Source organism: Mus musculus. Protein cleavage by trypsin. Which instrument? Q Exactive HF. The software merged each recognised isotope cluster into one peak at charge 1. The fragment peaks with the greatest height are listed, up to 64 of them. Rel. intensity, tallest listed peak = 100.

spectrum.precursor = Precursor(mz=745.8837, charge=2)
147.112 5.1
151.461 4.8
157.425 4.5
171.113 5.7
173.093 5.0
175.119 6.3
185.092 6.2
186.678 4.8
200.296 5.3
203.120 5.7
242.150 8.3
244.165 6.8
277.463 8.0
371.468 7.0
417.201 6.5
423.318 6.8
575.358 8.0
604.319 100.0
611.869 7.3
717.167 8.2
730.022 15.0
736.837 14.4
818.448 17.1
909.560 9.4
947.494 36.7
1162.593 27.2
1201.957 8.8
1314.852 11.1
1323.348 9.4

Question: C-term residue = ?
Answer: R, arginine.

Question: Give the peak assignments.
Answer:
- 175.119: y1+ +R
- 604.319: y5+
- 818.448: y7+ +TL
- 947.494: y8+ +E
- 1162.593: y11+ +GSA
- 171.113: b2+ +GL
- 242.150: b3+ +A

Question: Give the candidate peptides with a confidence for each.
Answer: GLASGSAETLPANFR (high, 99%)

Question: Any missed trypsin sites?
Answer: None present.